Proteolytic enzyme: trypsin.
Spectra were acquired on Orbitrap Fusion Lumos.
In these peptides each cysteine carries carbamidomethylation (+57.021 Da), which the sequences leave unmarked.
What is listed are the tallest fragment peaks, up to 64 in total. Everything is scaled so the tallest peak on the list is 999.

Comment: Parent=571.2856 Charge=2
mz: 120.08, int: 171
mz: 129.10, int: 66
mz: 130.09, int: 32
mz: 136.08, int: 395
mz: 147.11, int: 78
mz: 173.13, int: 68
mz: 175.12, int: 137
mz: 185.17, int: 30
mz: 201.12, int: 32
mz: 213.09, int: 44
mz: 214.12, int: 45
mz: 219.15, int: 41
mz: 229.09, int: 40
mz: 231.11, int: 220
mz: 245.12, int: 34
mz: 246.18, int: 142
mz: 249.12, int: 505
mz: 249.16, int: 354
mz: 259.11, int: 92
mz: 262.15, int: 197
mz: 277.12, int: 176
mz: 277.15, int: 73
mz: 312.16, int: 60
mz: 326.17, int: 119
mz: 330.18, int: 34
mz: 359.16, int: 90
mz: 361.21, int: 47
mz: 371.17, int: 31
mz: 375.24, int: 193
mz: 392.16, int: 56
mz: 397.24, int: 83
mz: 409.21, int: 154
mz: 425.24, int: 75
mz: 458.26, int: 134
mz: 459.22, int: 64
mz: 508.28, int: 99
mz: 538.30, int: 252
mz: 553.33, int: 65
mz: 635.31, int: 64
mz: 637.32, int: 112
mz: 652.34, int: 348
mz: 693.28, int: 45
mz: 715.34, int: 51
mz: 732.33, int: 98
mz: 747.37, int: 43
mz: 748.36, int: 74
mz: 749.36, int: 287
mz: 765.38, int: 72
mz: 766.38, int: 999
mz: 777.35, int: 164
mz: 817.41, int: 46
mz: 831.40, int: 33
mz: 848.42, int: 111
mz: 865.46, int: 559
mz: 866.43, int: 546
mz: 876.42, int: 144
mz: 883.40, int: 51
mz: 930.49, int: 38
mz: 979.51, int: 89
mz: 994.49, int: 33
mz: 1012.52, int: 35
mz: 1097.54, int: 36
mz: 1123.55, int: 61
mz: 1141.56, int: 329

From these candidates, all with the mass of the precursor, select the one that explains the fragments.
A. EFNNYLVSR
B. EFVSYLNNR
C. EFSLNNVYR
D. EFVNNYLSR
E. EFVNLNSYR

It's D: EFVNNYLSR.

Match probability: 0.99
Peak identities: [(175.12, "y1"), (262.15, "y2"), (375.24, "y3"), (538.30, "y4"), (652.34, "y5"), (766.38, "y6"), (865.46, "y7"), (1012.52, "y8"), (277.12, "b2"), (245.12, "y2-NH3"), (635.31, "y5-NH3"), (749.36, "y6-NH3"), (848.42, "y7-NH3"), (259.11, "b2-H2O"), (249.12, "a2"), (1141.56, "parent"), (173.13, "internal-LS-CO"), (201.12, "internal-LS"), (214.12, "internal-VN"), (229.09, "internal-NN"), (392.16, "internal-NNY"), (120.08, "F immonium"), (136.08, "Y immonium")]
Another precursor seems to contribute: YLTQEVFDK (2+), giving y1 147.11, b2 277.15, y3 409.21, y4 508.28, y5 637.32, y6 765.38, y8 979.51